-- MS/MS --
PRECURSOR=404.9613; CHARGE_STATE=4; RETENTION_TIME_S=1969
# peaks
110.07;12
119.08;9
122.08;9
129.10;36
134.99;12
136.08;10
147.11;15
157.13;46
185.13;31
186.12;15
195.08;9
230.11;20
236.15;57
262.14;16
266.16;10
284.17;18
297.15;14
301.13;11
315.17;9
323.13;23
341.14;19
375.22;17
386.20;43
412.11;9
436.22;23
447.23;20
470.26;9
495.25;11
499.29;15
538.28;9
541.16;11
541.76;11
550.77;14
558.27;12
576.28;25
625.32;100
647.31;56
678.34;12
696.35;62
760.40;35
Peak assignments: [(147.11, "y1 +K"), (284.17, "y2 +H"), (447.23, "y3 +Y"), (576.28, "y4 +E"), (647.31, "y5 +A"), (760.40, "y6 +L"), (495.25, "y8^2 +TQ"), (186.12, "b2 +GK"), (315.17, "b3 +E"), (386.20, "b4 +A"), (499.29, "b5 +I"), (129.10, "y1-H2O"), (266.16, "y2-H2O"), (558.27, "y4-H2O"), (436.22, "y7-NH3^2"), (550.77, "y9-H2O^2"), (297.15, "b3-H2O"), (110.07, "immonium H"), (136.08, "immonium Y")]
Best hit: GKEAIETQLAEYHK
Posterior probability: 99%
Other possibilities: -
Modifications: none
Calculated monoisotopic mass: 1615.8206 Da
Source protein: Kinetochore protein NDC80 homolog (NDC80, O14777)
Location: 404-417
Residues whose order the peaks leave open: G1-K2, T7-Q8

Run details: Source species: Homo sapiens. The protease used was trypsin. Ion dissociation was performed by HCD.